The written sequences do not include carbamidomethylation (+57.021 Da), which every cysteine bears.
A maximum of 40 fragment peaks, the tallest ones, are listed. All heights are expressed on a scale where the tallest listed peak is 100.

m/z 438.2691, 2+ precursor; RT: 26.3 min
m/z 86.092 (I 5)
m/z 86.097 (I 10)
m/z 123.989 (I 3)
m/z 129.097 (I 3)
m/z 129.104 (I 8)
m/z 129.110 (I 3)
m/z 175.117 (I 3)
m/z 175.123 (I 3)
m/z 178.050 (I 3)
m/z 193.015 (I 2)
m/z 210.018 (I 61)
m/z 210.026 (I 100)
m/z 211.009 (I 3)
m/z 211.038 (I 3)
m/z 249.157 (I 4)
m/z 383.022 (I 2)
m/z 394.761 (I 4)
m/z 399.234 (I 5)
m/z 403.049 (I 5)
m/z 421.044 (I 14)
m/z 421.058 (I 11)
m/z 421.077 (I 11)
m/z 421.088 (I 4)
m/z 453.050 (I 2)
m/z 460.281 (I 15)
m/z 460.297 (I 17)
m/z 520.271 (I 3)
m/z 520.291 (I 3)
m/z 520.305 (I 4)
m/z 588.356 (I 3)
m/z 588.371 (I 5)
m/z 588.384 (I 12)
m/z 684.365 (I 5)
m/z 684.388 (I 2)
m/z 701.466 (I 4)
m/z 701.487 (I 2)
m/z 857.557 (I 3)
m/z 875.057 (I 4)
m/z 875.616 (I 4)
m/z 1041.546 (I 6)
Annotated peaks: y1 175.12; y4 460.28; y5 588.38; y6 701.47; b7-NH3 684.39; immonium L/I 86.10
Candidate: SSLKTAIR
ID confidence: strong, 90%
Formula: C37H70N12O12
Calculated mass: 874.5236 Da
Bonds covered: 4 of 7
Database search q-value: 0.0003
Source protein: Small ribosomal subunit protein bS20 (rpsT, A0ABM9GV74)
Location: 26-33
Measured neutral mass: 874.524 Da
Residues whose order the peaks leave open: T5-I7

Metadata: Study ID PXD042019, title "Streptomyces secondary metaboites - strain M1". Species of origin: Streptomyces globisporus. Experimental condition: strain: M1 (rhizosphere isolate); material: mycelium (intracellular proteins); time: 3 days; extract: tryptic/Lys-C peptides of TCA-precipitated protein. The protease here was trypsin. Instrument used: TripleTOF 5600.